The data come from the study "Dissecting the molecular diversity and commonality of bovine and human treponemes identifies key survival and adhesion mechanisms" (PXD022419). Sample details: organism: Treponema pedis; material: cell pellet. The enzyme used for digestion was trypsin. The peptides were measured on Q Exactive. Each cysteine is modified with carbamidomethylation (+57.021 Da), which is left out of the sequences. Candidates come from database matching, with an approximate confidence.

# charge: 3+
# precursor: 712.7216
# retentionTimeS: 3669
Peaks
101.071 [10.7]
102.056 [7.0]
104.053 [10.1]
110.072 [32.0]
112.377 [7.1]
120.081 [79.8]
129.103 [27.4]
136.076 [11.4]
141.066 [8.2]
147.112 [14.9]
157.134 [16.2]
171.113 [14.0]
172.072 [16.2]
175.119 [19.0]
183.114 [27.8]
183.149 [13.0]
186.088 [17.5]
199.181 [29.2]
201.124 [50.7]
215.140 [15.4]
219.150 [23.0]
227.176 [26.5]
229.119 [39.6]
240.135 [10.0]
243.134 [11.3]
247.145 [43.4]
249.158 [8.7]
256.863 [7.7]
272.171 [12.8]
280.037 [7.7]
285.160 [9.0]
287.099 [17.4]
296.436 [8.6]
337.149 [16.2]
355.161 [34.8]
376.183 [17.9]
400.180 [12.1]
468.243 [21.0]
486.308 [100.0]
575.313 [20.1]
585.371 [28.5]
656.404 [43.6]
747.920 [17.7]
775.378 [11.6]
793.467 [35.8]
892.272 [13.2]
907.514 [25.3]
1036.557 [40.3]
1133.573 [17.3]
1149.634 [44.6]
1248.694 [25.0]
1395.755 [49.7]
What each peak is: 175.119 is y1 +R, 486.308 is y4 +PLT, 585.371 is y5 +V, 656.404 is y6 +A, 793.467 is y7 +H, 907.514 is y8 +N, 1036.557 is y9 +E, 1149.634 is y10 +L, 575.313 is y10^2, 1248.694 is y11 +V, 1395.755 is y12 +F, 747.920 is y13^2 +V, 229.119 is b2 +LD, 400.180 is b4 +NG, 201.124 is a2, 171.113 is GL internal, 172.072 is NG internal, 215.140 is LT internal, 219.150 is VF-CO internal, 243.134 is LE internal, 247.145 is VF internal, 287.099 is DNG internal, 376.183 is EVF internal, 102.056 is immonium E, 110.072 is immonium H, 120.081 is immonium F
Hits:
- LDNGLEVFVLENHAVPLTR (confidence 0.99)
Calculated mass: 2135.1375 Da; Precursor mass error: +2.6 ppm; Share of listed intensity explained: 68%; Bond coverage: 13 of 18; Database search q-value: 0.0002; Source protein: Peptidase M16 domain-containing protein (TPE_0593, S6A825); Stretches of unproven order: L1-D2, N3-G4, L5-E6, P16-T18